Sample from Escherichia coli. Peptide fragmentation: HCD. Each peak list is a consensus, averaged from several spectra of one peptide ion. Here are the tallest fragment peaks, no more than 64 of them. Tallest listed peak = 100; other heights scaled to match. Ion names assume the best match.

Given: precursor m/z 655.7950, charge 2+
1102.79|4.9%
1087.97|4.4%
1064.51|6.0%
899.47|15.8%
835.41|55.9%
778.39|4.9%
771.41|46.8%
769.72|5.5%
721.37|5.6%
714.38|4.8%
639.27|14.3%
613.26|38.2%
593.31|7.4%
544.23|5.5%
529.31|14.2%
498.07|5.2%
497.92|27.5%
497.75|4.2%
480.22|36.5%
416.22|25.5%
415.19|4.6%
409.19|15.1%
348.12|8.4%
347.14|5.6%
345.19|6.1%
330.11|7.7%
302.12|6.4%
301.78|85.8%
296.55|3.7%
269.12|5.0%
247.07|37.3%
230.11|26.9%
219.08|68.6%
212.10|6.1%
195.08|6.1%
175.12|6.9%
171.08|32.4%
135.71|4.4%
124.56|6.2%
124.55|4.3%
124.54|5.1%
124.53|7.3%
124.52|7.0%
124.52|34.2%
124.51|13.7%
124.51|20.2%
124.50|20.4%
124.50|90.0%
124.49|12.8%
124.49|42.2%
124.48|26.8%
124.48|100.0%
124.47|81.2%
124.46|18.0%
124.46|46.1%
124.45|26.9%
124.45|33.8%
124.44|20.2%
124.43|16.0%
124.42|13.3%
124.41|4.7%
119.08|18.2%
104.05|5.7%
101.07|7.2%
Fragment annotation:
101.07 immonium Q
104.05 immonium M
175.12 y(1)
219.08 a(2)
247.07 b(2)
330.11 b(3)-H2O
345.19 y(3)-CH4SO
348.12 b(3)
409.19 y(3)
416.22 y(4)-CH4SO
480.22 y(4)
529.31 y(5)-CH4SO
593.31 y(5)
714.38 y(7)-CH4SO
721.37 y(6)
771.41 y(8)-CH4SO
778.39 y(7)
835.41 y(8)
899.47 y(9)-CH4SO
1064.51 y(10)
Possible identities:
1. DMTQGGQIASM[Oxidation]R | 99%
Modifications: oxidation on M11 | Intensity explained: 29% | Bonds covered: 9 of 11 | Protein: Coupling protein TraD (traD, P09130)